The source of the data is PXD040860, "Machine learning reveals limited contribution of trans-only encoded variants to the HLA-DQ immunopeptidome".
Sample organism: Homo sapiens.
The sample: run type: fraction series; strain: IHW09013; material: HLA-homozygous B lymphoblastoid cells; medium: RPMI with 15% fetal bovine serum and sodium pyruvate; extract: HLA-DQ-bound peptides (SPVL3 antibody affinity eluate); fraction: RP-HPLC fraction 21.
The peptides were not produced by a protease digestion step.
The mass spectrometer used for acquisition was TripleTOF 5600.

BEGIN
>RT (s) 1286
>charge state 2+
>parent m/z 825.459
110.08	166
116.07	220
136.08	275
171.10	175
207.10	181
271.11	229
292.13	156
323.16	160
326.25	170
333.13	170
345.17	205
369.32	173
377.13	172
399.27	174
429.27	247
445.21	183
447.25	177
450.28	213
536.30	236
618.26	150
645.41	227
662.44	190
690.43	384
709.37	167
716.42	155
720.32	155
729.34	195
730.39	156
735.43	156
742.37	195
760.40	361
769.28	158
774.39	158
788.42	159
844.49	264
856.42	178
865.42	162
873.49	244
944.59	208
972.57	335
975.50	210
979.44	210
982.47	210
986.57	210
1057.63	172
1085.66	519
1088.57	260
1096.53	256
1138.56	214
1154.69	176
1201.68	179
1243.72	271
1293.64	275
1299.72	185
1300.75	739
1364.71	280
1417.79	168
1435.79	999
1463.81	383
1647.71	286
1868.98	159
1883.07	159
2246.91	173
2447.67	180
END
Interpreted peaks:
116.07  y1 +P
326.25  b3 +VII
690.43  b6 +LNH
844.49  b8 +PG
972.57  b9 +Q
1085.66  b10 +I
1243.72  b12 +SA
1300.75  b13 +G
1463.81  b14 +Y
1154.69  b11-H2O
662.44  a6
292.13  internal AGY
136.08  immonium Y
Leading candidate: VIILNHPGQISAGYAP, 0.99
Formula: C76H120N20O21
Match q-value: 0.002
Measured neutral mass: 1648.903 Da
Residues the ladder does not order: V1-I3, L4-H6, P7-G8, S11-A12